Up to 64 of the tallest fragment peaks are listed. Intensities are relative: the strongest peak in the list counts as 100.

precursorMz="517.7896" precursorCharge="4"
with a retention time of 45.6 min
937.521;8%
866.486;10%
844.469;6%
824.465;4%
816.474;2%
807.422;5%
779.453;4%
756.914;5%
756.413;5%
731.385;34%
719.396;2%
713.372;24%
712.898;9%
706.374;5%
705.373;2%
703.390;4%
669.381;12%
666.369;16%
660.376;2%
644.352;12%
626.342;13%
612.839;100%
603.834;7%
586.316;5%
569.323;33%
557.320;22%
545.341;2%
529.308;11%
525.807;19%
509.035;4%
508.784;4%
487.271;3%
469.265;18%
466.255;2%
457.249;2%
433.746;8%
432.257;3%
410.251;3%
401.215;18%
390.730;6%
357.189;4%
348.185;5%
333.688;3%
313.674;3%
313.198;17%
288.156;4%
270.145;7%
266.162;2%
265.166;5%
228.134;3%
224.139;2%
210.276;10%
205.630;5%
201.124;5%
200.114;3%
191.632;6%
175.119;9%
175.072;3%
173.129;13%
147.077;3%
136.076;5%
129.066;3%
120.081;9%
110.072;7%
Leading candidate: [+43.0058]-RLPFSSLSSLASLHKPER [99%]
Modified residues: carbamylation on the N-terminus; Chemical formula: C91H150N28O27; Mass error: +3.3 ppm; Explained intensity: 86%; Cleavages seen: 16 of 17; Organism: Homo sapiens; Observed mass: 2067.129 Da
Fragment ions:
110.072 → imm. H
120.081 → imm. F
147.077 → int. SS-CO
173.129 → int. SL-CO
175.072 → int. SS
175.119 → y1
200.114 → b1
201.124 → int. SL
205.630 → b3^2+
266.162 → int. HK
270.145 → int. SSL-H2O
288.156 → int. SSL
313.198 → b2
313.674 → b5-H2O^2+
333.688 → y5^2+
357.189 → b6-H2O^2+
401.215 → y3
410.251 → b3
433.746 → y7^2+
457.249 → b8-H2O^2+
466.255 → b8^2+
469.265 → y8^2+
525.807 → y9^2+
529.308 → y4
557.320 → b4
569.323 → y10^2+
603.834 → y11-H2O^2+
612.839 → y11^2+
626.342 → b5-H2O
644.352 → b5
660.376 → y12-H2O^2+
666.369 → y5
669.381 → y12^2+
703.390 → a6
712.898 → y13^2+
713.372 → b6-H2O
731.385 → b6
756.413 → y14^2+
756.914 → y14^2+ iso1
779.453 → y6
816.474 → a7
844.469 → b7
866.486 → y7
937.521 → y8

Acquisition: The sample was taken from Homo sapiens. The sample: strain: U2OS; material: cells; method: Q Exactive HF; fraction: F6. Digestion of the proteins employed trypsin. The peptide ions were fragmented by HCD.